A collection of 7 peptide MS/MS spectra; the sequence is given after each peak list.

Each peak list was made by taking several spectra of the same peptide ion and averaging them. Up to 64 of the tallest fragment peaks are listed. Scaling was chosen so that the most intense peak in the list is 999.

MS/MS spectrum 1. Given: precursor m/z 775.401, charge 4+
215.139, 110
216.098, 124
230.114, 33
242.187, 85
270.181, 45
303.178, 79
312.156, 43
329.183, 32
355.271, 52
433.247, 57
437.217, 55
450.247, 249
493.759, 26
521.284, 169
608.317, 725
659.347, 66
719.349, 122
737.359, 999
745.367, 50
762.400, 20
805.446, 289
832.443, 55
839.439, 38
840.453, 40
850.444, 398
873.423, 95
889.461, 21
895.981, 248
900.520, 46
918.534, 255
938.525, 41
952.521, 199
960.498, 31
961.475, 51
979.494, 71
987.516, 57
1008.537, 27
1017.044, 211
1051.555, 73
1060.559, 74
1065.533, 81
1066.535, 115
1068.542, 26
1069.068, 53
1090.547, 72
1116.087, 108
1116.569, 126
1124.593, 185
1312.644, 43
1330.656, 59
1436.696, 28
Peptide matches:
#1 IKLYTGEIPLFSHYQIESQ(deam)IESAFQR (99%)
Ions assigned:
242.187 b2
303.178 y2
355.271 b3
450.247 y3
521.284 y4
608.317 y5
719.349 y6-H2O
737.359 y6
745.367 int PLFSHY
805.446 b7
850.444 y7
895.981 b15(2+)
900.520 b8-H2O
918.534 b8
952.521 b16(2+)
961.475 y8-H2O
979.494 y8
1008.537 b17-NH3(2+)
1017.044 b17(2+)
1051.555 b18-H2O(2+)
1060.559 b18(2+)
1116.569 b19-NH3(2+)
1436.696 y12

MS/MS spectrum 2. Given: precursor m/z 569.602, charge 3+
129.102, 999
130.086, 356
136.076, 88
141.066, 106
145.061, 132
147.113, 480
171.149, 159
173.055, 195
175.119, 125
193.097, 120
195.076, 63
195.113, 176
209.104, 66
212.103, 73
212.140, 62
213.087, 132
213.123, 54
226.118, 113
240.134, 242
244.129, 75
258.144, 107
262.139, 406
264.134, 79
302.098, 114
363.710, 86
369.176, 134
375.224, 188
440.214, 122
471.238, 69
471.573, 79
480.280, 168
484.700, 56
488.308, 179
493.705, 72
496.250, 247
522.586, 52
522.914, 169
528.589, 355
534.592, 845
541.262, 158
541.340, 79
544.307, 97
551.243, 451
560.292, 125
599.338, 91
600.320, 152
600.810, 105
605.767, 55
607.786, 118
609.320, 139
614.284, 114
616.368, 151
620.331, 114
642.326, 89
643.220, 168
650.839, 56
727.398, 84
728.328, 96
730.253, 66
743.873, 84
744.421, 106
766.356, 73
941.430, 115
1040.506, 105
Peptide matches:
#1 DGEM(cam)EESKQQLIDK (90%)
Ions assigned:
129.102 y1-H2O
130.086 y1-NH3
145.061 a2
147.113 y1
173.055 b2
244.129 y2-H2O
262.139 y2
302.098 b3
363.710 y6-H2O(2+)
375.224 y3
480.280 y8(2+)
488.308 y4
599.338 y5-NH3
600.320 y10-H2O(2+)
600.810 y10-NH3(2+)
609.320 y10(2+)
616.368 y5
727.398 y6-NH3
744.421 y6

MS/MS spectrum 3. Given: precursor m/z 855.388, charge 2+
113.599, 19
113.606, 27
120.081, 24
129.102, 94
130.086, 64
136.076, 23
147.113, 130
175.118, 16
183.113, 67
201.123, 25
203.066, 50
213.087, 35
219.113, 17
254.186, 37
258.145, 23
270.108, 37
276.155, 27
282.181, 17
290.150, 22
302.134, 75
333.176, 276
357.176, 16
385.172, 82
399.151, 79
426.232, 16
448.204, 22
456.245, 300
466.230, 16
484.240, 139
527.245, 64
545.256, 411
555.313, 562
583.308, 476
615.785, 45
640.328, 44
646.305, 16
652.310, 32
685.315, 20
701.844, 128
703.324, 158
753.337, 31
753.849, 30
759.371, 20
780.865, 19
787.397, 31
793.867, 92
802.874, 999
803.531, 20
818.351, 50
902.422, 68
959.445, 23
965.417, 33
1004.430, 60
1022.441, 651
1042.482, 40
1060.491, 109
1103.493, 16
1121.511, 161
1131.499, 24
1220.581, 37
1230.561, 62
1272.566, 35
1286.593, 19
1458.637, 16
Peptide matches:
#1 SDVM(cam)VVGFDGTPDGEK (99%)
Ions assigned:
120.081 imm. F
129.102 y1-H2O
130.086 y1-NH3
147.113 y1
203.066 b2
213.087 int PD
258.145 y2-H2O
270.108 int PDG
276.155 y2
302.134 b3
333.176 y3
399.151 int PDGE
448.204 y4
527.245 y5-H2O
545.256 y5
646.305 y6
685.315 y7-H2O
703.324 y7
818.351 y8
965.417 y9
1004.430 y10-H2O
1022.441 y10
1103.493 y11-H2O
1121.511 y11
1220.581 y12

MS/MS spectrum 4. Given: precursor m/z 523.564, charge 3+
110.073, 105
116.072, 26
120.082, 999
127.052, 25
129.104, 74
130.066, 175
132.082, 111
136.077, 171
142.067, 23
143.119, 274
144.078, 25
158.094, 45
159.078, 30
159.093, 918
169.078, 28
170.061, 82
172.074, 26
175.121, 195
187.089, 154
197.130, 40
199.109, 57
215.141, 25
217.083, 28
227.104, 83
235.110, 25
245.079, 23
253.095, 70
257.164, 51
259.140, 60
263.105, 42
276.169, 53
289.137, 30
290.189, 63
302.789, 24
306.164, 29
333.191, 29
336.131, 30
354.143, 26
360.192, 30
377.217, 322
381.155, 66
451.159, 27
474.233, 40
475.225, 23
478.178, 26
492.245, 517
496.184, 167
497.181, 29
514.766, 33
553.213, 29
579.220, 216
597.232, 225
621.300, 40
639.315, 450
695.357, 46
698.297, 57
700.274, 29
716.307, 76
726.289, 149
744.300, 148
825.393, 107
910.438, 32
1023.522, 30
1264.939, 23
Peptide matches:
#1 (cam)-ADHDTFWFDTTR (85%)
#2 ADH(cam)DTFWFDTTR (15%)
The peaks do not settle the modification site.
Ions assigned, taking the likeliest candidate:
110.073 imm. H
120.082 imm. F
158.094 y1-NH3
159.093 imm. W
175.121 y1
217.083 int DT
235.110 int FD-CO
253.095 int DH
259.140 y2-NH3
263.105 int FD
276.169 y2
336.131 int HDT-H2O
354.143 int HDT
360.192 y3-NH3
377.217 y3
381.155 b3
474.233 y4-H2O
492.245 y4
496.184 b4
497.181 b4+i
579.220 b5-H2O
597.232 b5
621.300 y5-H2O
639.315 y5
716.307 a6
726.289 b6-H2O
744.300 b6
825.393 y6

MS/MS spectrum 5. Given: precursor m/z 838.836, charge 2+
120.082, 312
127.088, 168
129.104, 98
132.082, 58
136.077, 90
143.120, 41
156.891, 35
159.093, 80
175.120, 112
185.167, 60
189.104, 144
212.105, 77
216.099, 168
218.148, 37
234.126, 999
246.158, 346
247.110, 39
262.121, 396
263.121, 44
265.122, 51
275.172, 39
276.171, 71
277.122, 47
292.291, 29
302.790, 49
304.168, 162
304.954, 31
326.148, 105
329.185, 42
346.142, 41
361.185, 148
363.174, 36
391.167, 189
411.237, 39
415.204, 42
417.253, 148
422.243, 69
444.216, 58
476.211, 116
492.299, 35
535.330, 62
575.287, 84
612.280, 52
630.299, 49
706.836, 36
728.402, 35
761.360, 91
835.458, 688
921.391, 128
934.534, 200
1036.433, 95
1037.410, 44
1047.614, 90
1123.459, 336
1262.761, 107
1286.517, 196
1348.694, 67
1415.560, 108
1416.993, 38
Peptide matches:
#1 (cam)-GFEYSDC(cam)WVDDAR (99%)
Ions assigned:
120.082 imm. F
136.077 imm. Y
159.093 imm. W
175.120 y1
234.126 a2
246.158 y2
262.121 b2
263.121 b2+i
277.122 int FE
361.185 y3
363.174 a3
391.167 b3
476.211 y4
575.287 y5
761.360 y6
921.391 y7
1036.433 y8
1123.459 y9
1286.517 y10
1415.560 y11

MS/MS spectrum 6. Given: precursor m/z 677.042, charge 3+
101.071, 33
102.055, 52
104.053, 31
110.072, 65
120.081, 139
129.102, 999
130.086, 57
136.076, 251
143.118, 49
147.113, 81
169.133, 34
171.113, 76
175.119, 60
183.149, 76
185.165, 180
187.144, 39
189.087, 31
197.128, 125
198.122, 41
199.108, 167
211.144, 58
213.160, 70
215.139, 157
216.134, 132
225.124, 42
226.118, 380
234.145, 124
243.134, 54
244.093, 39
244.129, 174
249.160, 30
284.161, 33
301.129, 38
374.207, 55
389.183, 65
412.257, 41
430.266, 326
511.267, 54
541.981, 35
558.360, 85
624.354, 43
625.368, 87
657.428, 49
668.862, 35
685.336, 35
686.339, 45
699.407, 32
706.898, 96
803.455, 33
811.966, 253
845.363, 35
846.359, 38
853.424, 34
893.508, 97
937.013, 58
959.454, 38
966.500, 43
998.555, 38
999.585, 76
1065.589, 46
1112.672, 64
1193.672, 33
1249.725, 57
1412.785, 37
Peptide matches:
#1 (cam)-VSYPIYHIDNIVKPVSK (99%)
Ions assigned:
110.072 imm. H
129.102 a1
130.086 y1-NH3
136.076 imm. Y
147.113 y1
169.133 int PV-CO
183.149 int PI-CO
185.165 int IV-CO
197.128 int PV
211.144 int PI
213.160 int IV
216.134 a2
226.118 b2-H2O
234.145 y2
244.129 b2
284.161 int PVS
301.129 int YH
374.207 int YPI
389.183 b3-H2O
412.257 y4-H2O
430.266 y4
511.267 int PIYH
558.360 y5
624.354 int PIYHI
625.368 y11(2+)
657.428 y6
706.898 y12(2+)
803.455 y14-NH3(2+)
811.966 y14(2+)
937.013 y16(2+)
999.585 y9
1112.672 y10
1249.725 y11
1412.785 y12

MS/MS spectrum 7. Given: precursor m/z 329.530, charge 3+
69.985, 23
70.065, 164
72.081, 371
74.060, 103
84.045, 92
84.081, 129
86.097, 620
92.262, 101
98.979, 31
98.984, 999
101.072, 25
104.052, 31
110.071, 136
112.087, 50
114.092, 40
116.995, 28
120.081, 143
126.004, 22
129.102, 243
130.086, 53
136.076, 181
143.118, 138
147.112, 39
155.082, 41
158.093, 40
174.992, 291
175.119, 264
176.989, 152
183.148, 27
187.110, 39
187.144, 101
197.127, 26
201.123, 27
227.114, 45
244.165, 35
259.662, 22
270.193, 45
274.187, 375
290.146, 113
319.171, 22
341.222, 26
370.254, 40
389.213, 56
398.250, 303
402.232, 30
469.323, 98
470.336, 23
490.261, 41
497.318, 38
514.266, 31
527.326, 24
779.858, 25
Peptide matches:
#1 RIAGVTDVR (99%)
Ions assigned:
72.081 imm. V
74.060 imm. T
86.097 imm. L/I
112.087 imm. R-NH3
158.093 y1-NH3
175.119 y1
270.193 b2
274.187 y2
341.222 int IAGV
370.254 a4
389.213 y3
398.250 b4
469.323 a5
490.261 y4
497.318 b5

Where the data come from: The sample was obtained from Escherichia coli. Fragmentation used: HCD.